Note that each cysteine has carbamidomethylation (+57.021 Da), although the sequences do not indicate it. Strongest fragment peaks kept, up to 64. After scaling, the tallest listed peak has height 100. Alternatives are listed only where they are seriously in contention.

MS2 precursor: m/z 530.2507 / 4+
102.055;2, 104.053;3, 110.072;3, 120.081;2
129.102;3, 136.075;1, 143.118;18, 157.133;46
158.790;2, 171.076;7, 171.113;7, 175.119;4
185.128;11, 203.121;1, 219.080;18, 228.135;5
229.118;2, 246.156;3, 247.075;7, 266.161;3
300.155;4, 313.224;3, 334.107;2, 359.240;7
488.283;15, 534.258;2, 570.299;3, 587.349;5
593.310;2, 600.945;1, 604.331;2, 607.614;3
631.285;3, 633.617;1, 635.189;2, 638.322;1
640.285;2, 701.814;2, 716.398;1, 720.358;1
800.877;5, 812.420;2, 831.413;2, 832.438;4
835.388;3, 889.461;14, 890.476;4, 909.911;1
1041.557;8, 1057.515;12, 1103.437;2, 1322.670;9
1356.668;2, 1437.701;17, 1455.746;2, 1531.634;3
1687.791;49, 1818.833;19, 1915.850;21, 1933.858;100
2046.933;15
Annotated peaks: 175.12 y1, 246.16 y2, 359.24 y3, 488.28 y4, 587.35 y5, 716.40 y6, 831.41 y7, 1057.52 y9, 593.31 y10(2+), 1322.67 y11, 1437.70 y12, 800.88 y13(2+), 534.26 y13(3+), 1687.79 y14, 1818.83 y15, 909.91 y15(2+), 1933.86 y16, 2046.93 y17, 185.13 b2, 300.16 b3, 1531.63 b13, 835.39 y14-18(2+), 1915.85 y16-18, 157.13 a2, 219.08 MS internal, 229.12 LD internal, 247.08 DM internal, 266.16 HK internal, 334.11 DMS internal, 102.06 E immonium, 104.05 M immonium, 110.07 H immonium, 136.08 Y immonium
Ranking: {"ALDMSYDHKPEDEVELAR": 0.99}
Modifications: none | Monoisotopic mass: 2116.9735 Da | Share of listed intensity explained: 79% | Cleavages seen: 16 of 17 | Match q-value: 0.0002 | From protein: Protein phosphatase 1G (PPM1G, O15355) | Location: 359-376 | Taxon: Homo sapiens | Order taken from the database: P10-E11

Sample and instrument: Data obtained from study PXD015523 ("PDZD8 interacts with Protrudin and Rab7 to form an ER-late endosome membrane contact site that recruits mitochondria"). The sample was sourced from Homo sapiens. Enzyme used for proteolysis: trypsin. Data acquired on Q Exactive Plus. Charge deconvolution was applied to those fragments whose charge was readable.